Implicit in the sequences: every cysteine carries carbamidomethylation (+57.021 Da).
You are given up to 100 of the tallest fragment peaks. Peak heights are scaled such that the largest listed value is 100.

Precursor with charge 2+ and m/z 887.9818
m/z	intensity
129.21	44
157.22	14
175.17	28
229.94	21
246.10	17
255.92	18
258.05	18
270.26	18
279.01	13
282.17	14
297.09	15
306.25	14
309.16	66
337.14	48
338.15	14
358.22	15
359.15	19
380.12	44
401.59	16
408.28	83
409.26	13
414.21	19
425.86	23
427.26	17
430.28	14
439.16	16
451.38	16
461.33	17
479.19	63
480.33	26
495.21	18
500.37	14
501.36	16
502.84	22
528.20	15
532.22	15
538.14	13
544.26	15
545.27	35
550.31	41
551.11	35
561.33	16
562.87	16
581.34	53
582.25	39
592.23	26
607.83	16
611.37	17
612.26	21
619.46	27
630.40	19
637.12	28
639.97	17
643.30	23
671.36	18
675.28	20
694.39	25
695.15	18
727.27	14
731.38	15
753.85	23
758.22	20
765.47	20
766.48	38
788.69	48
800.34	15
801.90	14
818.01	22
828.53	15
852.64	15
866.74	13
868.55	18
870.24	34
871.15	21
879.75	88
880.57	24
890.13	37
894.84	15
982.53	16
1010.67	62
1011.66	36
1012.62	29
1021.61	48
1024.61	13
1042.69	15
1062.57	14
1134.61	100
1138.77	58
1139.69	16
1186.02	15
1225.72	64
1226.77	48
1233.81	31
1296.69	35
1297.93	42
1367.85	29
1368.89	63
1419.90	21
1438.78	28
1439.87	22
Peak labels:
| m/z | ion |
|---|---|
| 175.17 | y1 +R |
| 246.10 | y2 +A |
| 359.15 | y3 +L |
| 430.28 | y4 +A |
| 501.36 | y5 +A |
| 1010.67 | y10 |
| 1138.77 | y12 +GA |
| 1225.72 | y13 +S |
| 1296.69 | y14 +A |
| 1367.85 | y15 +A |
| 1438.78 | y16 +A |
| 788.69 | y17++ +H |
| 852.64 | y19++ +AG |
| 337.14 | b4 |
| 408.28 | b5 +A |
| 479.19 | b6 +A |
| 550.31 | b7 +A |
| 694.39 | b9 +SG |
| 157.22 | y1-H2O |
| 461.33 | b6-H2O |
| 532.22 | b7-H2O |
| 309.16 | a4 |
| 765.47 | b10 or b18++ |
| 409.26 | b5 isotope |
| 480.33 | b6 isotope |
| 1011.66 | y10 isotope |
| 1139.69 | y12 isotope |
| 1226.77 | y13 isotope |
| 1439.87 | y16 isotope |
Possible identities:
#1 AAGHAAASGAPLAEVAALAR - 0.99
Modifications: none
Calculated monoisotopic mass: 1773.9486 Da
Intensity explained: 36%
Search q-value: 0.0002
Neutral mass: 1773.949 Da

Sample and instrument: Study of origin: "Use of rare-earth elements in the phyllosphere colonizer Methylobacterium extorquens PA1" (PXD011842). Derived from Methylorubrum extorquens PA1. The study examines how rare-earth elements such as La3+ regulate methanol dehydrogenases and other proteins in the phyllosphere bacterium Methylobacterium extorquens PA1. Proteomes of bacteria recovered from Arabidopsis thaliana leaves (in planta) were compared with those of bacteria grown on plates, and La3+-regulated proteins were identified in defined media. The sample: strain: PA1; material: bacterial cells. Digest: trypsin. For these measurements the instrument was Orbitrap Fusion and fragmentation was done by HCD. Fragment masses are of low resolution, good to about 0.5 m/z.